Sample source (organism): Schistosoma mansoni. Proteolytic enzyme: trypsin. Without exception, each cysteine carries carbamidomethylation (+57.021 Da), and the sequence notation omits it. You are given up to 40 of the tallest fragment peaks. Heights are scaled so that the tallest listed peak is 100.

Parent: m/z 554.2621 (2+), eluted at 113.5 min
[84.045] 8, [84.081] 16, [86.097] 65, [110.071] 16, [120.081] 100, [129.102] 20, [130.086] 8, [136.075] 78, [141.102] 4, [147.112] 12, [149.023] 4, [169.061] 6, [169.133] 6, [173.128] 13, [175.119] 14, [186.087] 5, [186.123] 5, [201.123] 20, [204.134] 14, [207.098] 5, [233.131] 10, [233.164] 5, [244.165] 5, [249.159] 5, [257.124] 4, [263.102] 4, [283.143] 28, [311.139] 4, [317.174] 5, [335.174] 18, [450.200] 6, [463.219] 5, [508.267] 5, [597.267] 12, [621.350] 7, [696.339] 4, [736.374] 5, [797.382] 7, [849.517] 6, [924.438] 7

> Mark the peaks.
[(147.112, "y1 +K"), (204.134, "y2 +G"), (335.174, "y3 +M"), (450.200, "y4 +D"), (597.267, "y5 +F"), (696.339, "y6 +V"), (797.382, "y7 +T"), (311.139, "b2 +FY"), (129.102, "y1-H2O"), (130.086, "y1-NH3"), (186.123, "y2-H2O"), (283.143, "a2"), (173.128, "internal TV-CO"), (201.123, "internal TV"), (263.102, "internal FD"), (463.219, "internal TVFD"), (84.081, "imm(K-NH3)"), (120.081, "imm(F)"), (136.075, "imm(Y)")]

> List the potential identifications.
FYTVFDMGK
Assignment confidence: very strong, 99%

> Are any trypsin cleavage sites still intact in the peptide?
The peptide contains none.